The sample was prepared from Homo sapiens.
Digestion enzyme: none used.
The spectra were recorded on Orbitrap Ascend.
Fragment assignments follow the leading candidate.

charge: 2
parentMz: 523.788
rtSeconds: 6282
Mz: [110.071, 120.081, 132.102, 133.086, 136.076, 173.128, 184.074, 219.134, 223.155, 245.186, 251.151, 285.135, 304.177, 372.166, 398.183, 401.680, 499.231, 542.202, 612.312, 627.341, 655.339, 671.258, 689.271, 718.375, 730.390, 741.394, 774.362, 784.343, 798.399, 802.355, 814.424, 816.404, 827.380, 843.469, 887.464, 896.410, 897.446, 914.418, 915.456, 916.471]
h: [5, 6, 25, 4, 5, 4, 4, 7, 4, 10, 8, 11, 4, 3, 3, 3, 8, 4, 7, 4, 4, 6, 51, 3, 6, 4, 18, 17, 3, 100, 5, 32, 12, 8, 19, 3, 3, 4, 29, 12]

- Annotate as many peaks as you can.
  H immonium (110.071), F immonium (120.081), y1 (132.102), Y immonium (136.076), internal PYH (398.183), b4 (499.231), b5 (612.312), b7-H2O (798.399), b7 (816.404)

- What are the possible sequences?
  TPYHIFGVL, 99%

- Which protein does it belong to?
  C3a anaphylatoxin chemotactic receptor (C3AR1, Q16581), residues 391 to 399.